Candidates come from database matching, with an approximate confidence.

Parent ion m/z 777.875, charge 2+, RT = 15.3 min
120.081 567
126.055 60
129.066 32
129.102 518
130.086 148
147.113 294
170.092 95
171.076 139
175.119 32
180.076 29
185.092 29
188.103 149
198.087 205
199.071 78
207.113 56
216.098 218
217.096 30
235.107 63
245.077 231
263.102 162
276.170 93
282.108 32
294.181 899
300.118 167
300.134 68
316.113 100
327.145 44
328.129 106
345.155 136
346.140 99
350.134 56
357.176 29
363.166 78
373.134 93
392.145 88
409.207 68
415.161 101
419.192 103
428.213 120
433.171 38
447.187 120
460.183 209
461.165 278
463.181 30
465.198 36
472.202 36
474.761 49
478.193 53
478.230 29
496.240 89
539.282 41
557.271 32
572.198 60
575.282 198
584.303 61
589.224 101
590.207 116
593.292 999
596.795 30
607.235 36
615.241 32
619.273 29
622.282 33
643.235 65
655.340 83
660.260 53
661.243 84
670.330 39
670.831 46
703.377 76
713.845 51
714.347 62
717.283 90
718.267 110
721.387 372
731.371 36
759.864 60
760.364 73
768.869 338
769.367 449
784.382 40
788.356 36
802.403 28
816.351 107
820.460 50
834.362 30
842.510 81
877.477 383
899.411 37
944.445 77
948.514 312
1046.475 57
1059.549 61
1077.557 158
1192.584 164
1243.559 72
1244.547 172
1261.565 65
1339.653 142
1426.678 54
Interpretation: QSFDEAGVKPSDFK
How sure: 99%
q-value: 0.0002
Protein: Phenylacetate--CoA ligase (Cthe_2792, A3DJ62)
Residues whose order the peaks leave open: none
Interpreted peaks:
  120.081 immonium F
  129.066 int. AG
  129.102 y1-H2O
  130.086 y1-NH3
  147.113 y1
  185.092 int. PS
  188.103 a2
  198.087 b2-H2O
  199.071 b2-NH3
  207.113 int. SF-CO
  216.098 b2
  217.096 int. SF-H2O
  235.107 int. SF
  245.077 int. DE
  263.102 int. FD
  276.170 y2-H2O
  282.108 int. PSD-H2O
  294.181 y2
  300.118 int. PSD
  316.113 int. DEA
  345.155 b3-H2O
  346.140 b3-NH3
  350.134 int. SFD
  357.176 int. EAGV
  363.166 b3
  373.134 int. DEAG
  392.145 int. FDE
  409.207 y3
  428.213 int. KPSD
  447.187 int. PSDF
  460.183 b4-H2O
  461.165 b4-NH3
  463.181 int. FDEA
  474.761 y9++
  478.193 b4
  478.230 y4-H2O
  496.240 y4
  539.282 y10++
  575.282 y5-H2O
  589.224 b5-H2O
  590.207 b5-NH3
  593.292 y5
  596.795 y11++
  607.235 b5
  622.282 b12-H2O++
  660.260 b6-H2O
  661.243 b6-NH3
  670.330 y12++
  670.831 y12++ isotope
  703.377 y6-H2O
  713.845 y13++
  714.347 y13++ isotope
  717.283 b7-H2O
  718.267 b7-NH3
  721.387 y6
  768.869 parent-H2O++
  769.367 parent-NH3++
  816.351 b8-H2O
  820.460 y7
  834.362 b8
  877.477 y8
  944.445 b9-H2O
  948.514 y9
  1059.549 y10-H2O
  1077.557 y10
  1192.584 y11
  1243.559 b12-H2O
  1244.547 b12-NH3
  1261.565 b12
  1339.653 y12
  1426.678 y13

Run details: Recorded for this sample: organism: SEM1b microbial consortium (Ruminiclostridium thermocellum, Coprothermobacter proteolyticus, Methanothermobacter thermautotrophicus and others); material: cells from culture; medium: spruce cellulose medium; time: 13 h. Digestion protease: trypsin. Fragmentation: HCD; instrument: Q Exactive.